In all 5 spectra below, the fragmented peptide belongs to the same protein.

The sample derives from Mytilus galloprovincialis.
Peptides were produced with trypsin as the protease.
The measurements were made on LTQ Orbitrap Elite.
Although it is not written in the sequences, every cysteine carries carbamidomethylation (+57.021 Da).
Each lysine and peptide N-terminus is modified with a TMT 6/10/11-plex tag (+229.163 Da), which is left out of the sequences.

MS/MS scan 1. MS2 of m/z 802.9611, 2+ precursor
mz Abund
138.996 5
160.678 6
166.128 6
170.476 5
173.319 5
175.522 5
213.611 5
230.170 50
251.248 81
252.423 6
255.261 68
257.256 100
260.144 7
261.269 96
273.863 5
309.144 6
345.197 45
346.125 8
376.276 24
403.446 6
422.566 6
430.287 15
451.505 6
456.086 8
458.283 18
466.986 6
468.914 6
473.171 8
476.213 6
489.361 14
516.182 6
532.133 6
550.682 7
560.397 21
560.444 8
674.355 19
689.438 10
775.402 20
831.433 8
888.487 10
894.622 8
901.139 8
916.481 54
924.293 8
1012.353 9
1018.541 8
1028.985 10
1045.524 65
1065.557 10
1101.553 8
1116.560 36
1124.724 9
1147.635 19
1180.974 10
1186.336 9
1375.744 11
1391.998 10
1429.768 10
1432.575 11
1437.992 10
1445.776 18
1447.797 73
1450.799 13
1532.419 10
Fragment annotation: 230.170 (tag ion), 345.197 (b1+), 346.125 (SEE internal), 376.276 (y1+), 430.287 (a2+), 458.283 (b2+), 489.361 (y2+), 560.397 (y3+), 674.355 (b4+), 689.438 (y4+), 888.487 (a6+), 916.481 (b6+), 1045.524 (b7+), 1116.560 (b8+), 1147.635 (y8+)
Best match: DISEELEALK - 99%

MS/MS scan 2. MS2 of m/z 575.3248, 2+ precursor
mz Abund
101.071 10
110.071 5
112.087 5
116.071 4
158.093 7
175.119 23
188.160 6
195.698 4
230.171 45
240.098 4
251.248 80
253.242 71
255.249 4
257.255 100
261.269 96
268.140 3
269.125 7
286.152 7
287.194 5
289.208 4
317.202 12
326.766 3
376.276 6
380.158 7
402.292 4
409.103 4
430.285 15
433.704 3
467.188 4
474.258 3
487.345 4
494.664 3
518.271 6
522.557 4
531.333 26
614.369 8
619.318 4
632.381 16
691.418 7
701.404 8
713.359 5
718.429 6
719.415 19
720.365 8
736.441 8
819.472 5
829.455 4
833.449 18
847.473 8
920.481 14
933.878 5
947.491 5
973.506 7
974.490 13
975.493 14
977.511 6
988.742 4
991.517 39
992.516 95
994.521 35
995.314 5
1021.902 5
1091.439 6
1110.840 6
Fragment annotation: 101.071 (immonium Q), 112.087 (immonium R-NH3), 158.093 (y1-NH3+), 175.119 (y1+), 230.171 (tag ion), 286.152 (y2-NH3+), 289.208 (a1+), 317.202 (b1+), 402.292 (a2+), 430.285 (b2+), 518.271 (y4+), 531.333 (b3+), 614.369 (b4-H2O+), 619.318 (y5+), 632.381 (b4+), 691.418 (a5+), 701.404 (b5-H2O+), 719.415 (b5+), 720.365 (y6+), 829.455 (b6-H2O+), 833.449 (y7+), 847.473 (b6+)
Best match: SLTTSQQR - 99%

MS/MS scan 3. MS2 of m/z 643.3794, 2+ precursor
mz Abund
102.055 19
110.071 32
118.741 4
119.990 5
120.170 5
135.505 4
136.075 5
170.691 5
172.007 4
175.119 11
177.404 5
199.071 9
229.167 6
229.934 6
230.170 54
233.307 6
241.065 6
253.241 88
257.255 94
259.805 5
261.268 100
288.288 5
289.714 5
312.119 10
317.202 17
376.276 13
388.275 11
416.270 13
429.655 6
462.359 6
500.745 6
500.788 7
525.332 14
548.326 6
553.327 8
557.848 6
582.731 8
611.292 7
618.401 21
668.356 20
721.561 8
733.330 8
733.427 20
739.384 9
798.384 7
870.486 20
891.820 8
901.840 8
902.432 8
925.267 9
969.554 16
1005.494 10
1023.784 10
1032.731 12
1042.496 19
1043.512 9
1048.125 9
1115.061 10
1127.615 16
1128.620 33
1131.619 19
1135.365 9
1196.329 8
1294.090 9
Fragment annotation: 102.055 (immonium E), 110.071 (immonium H), 230.170 (tag ion), 317.202 (b1+), 376.276 (y1+), 388.275 (a2+), 416.270 (b2+), 525.332 (a3+), 553.327 (b3+), 618.401 (y3+), 668.356 (b4+), 733.427 (y4+), 870.486 (y5+), 969.554 (y6+)
Best match: SVHDLEK - 90%

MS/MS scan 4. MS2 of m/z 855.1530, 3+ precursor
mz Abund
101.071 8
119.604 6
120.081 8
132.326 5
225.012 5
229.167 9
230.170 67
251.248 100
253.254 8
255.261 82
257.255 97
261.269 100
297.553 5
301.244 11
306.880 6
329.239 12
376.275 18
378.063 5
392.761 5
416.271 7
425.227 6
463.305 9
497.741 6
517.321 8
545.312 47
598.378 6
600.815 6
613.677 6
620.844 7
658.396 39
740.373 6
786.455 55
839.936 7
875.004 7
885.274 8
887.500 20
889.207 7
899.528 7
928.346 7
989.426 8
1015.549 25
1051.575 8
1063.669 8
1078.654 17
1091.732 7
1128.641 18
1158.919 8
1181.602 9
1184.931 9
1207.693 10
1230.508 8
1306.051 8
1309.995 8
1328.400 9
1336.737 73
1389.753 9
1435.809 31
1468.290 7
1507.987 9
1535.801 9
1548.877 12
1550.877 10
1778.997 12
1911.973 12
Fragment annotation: 101.071 (immonium Q), 230.170 (tag ion), 301.244 (a1+), 329.239 (b1+), 376.275 (y1+), 416.271 (b2+), 463.305 (y2+), 517.321 (a3+), 545.312 (b3+), 658.396 (b4+), 786.455 (b5+), 887.500 (b6+), 1015.549 (b7+), 1078.654 (y5+), 1128.641 (b8+), 1207.693 (y6+), 1336.737 (y7+), 1435.809 (y8+), 1548.877 (y9+)
Best match: VSEIQTQLVEEEEKSK - 99%

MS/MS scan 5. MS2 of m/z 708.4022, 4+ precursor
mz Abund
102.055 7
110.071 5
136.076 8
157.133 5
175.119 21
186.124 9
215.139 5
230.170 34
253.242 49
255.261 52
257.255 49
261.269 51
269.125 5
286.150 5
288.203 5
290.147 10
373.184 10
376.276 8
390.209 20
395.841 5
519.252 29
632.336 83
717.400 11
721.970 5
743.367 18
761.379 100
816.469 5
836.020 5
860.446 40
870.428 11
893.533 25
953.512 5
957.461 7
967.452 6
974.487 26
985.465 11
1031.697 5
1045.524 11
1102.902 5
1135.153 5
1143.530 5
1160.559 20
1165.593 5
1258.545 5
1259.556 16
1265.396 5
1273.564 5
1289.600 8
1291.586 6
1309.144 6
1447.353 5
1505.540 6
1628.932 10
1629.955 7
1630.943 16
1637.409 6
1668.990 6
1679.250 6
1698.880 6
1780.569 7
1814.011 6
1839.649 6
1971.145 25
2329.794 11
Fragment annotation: 102.055 (immonium E), 175.119 (y1+), 230.170 (tag ion), 286.150 (y2-NH3+), 373.184 (y3-NH3+), 390.209 (y3+), 519.252 (y4+), 632.336 (y5+), 721.970 (b6++), 743.367 (y6-H2O+), 761.379 (y6+), 836.020 (b8++), 860.446 (y7+), 893.533 (b9++), 957.461 (y8-NH3+), 974.487 (y8+), 1045.524 (y9+), 1143.530 (y10-NH3+), 1160.559 (y10+), 1289.600 (y11+), 1971.145 (b11+)
Best match: KKLQQEVEDANVELESQR - 99%

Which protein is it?
Myosin heavy chain (MGAL_10B062845, A0A8B6EPW8).

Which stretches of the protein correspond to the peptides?
VSEIQTQLVEEEEKSK (533-548), DISEELEALK (668-677), KKLQQEVEDANVELESQR (948-965), SLTTSQQR (1029-1036), SVHDLEK (1051-1057).

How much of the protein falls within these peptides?
covered=59; length=1489 residues; coverage=4%